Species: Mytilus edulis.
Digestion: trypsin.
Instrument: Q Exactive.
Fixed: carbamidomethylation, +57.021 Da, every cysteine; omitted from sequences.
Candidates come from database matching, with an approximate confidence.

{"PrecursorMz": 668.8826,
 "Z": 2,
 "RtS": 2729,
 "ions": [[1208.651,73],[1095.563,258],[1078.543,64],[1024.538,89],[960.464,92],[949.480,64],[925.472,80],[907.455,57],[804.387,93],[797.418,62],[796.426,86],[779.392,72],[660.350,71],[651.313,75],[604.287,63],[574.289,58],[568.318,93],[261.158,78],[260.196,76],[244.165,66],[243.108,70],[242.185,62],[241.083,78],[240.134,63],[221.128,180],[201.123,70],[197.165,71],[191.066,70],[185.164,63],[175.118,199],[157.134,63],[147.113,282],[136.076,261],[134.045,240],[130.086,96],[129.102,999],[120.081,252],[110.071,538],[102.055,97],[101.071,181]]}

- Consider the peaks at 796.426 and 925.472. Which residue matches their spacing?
  The gap equals 129.046 and corresponds to glutamate (E), which has a residue mass of 129.043.

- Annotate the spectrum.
  y1 +K = 147.11, y2 +I = 260.20, y5 +GNH = 568.32, y7 +ID = 796.43, y8 +E = 925.47, y9 +V = 1024.54, y10 +A = 1095.56, y11 +L = 1208.65, b2 +KL = 242.19, y1-H2O = 129.10, y1-NH3 = 130.09, y7-NH3 = 779.39, y8-H2O = 907.46, y10-NH3 = 1078.54, imm E = 102.06, imm H = 110.07

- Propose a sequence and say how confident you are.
  KLAVEIDGNHIK
Match probability: 0.99